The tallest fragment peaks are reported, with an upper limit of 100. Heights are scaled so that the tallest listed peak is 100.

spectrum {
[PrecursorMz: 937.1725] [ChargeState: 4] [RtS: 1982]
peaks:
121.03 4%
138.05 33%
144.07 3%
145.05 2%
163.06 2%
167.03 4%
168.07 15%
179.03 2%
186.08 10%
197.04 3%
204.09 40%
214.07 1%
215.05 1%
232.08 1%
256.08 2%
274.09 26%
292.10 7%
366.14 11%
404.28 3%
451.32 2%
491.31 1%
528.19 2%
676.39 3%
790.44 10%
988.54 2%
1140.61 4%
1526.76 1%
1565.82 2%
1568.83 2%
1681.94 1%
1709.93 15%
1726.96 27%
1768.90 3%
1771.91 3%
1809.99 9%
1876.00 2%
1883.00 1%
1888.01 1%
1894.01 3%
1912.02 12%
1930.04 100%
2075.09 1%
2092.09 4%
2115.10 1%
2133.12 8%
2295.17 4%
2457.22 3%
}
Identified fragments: y1 +K[TMTpro] 451.32, b1 +[TMTpro]-V 404.28, b2 +S 491.31, b4 +GQ 676.39, b5 +N 790.44, b7 +PT 988.54, HexNAc fragment 138.05, HexNAc fragment 144.07, HexNAc-2H2O 168.07, HexNAc-H2O 186.08, HexNAc 204.09, NeuAc-H2O 274.09, NeuAc 292.10, HexHexNAc 366.14, Hex2HexNAc 528.19, Y0 1726.96, Y1 1930.04, Y2 2133.12, Y3 2295.17, Y4 2457.22
Proposed peptides:
  [TMTpro]-VSGQNPTSSNK[TMTpro] carrying about 2019 Da of N-glycan of unsettled composition - very likely, 90%
Precursor neutral mass: 3744.661 Da

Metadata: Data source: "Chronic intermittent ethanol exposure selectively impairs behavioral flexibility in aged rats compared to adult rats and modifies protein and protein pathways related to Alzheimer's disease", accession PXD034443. Taxon: Rattus norvegicus. Recorded for this sample: material: hippocampus; time: aged (70 weeks old at start); tmt mix: ethanol gavage and water gavage rats; fraction: 23. The protease here was trypsin. Spectra from Q Exactive HF.